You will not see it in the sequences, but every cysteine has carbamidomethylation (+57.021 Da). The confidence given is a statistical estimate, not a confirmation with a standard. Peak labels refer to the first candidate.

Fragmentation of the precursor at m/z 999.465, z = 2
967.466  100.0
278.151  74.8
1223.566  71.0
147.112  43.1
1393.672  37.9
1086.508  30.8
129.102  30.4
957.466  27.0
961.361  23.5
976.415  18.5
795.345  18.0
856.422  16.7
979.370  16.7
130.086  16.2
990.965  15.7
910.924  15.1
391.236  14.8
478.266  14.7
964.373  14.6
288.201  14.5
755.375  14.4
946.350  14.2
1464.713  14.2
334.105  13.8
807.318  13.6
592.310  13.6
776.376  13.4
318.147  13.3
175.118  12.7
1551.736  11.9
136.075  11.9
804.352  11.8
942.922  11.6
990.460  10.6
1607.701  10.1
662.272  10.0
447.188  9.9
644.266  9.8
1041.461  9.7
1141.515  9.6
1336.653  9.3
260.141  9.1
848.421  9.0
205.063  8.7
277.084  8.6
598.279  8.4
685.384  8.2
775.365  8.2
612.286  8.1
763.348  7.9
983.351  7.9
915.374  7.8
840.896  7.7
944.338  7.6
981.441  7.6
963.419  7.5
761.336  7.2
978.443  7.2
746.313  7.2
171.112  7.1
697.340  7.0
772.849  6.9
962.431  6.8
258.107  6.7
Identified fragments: y1 +K 147.112, y2 +M 278.151, y3 +I 391.236, y4 +S 478.266, y5 +N 592.310, y6 +Y 755.375, y7 +T 856.422, y8 +T 957.466, y9 +E 1086.508, y10 +H 1223.566, y10 2+ 612.286, y11 +I 1336.653, y12 +G 1393.672, y12 2+ 697.340, y13 +A 1464.713, y14 +S 1551.736, y14 2+ 776.376, y15 2+ +E 840.896, y17 2+ +GM[Oxidation] 942.922, b2 +IG 171.112, b3 +M[Oxidation] 318.147, b4 +E 447.188, b7 +SAG 662.272, b8 +I 775.365, b10 +HE 1041.461, b15 1607.701, b15 2+ 804.352, y1-H2O 129.102, y1-NH3 130.086, y2-H2O 260.141, y17-CH4SO 2+ 910.924, b7-CH4SO 598.279, b7-H2O 644.266, b9-CH4SO 848.421, b15-H2O 2+ 795.345, p-CH4SO 2+ 967.466, p-H2O 2+ 990.460, internal GM[Oxidation] 205.063, internal M[Oxidation]E 277.084, internal GM[Oxidation]E 334.105, immonium Y 136.075, p-H2O 2+ isotope 990.965
Leading candidate: IGM[Oxidation]ESAGIHETTYNSIMK (prob. 99%)
Modifications: oxidation on M3; Chemical formula: C84H136N22O30S2; Theoretical neutral mass: 1996.9234 Da; Matched intensity: 77%; Bond coverage: 17 of 17; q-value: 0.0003; Observed mass: 1996.915 Da; Order not shown by the fragments: none

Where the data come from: Derived from Mus musculus. Conditions of this sample: strain: C57BL/6J; material: quadriceps muscle; extract: multiplexed kinase inhibitor bead enrichment. Protease used: trypsin. Measured on Q Exactive HF (HCD).